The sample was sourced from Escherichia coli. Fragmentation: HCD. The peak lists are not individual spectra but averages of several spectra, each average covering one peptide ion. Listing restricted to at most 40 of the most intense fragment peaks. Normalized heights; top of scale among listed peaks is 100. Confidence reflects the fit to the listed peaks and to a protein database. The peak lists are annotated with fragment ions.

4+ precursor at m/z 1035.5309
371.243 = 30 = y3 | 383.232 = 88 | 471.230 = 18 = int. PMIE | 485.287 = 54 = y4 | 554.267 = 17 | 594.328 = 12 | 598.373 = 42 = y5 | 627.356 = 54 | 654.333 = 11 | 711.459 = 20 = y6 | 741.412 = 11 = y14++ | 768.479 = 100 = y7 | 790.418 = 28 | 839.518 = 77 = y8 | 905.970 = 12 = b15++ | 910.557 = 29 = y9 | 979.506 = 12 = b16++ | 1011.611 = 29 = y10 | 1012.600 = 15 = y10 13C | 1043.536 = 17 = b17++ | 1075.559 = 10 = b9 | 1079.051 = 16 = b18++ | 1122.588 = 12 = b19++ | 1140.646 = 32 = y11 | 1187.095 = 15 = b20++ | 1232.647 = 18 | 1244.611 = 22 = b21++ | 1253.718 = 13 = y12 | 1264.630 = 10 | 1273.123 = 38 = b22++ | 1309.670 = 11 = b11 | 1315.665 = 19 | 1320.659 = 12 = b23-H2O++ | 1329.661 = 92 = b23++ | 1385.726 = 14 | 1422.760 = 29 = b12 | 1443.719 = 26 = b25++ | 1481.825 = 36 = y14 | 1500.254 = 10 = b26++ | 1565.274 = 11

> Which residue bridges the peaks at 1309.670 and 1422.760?
Observed 113.090, residue mass 113.084, matched to leucine or isoleucine (L/I).

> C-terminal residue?
Arginine [R].

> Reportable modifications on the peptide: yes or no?
Yes. To be listed: deamidation on N21.

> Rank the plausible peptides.
SLADIQQRYPHLPYQFQASEN[Deamidated]GLPMIETAAGLLNPVR
How sure: confident, 99%
Other candidates: nothing close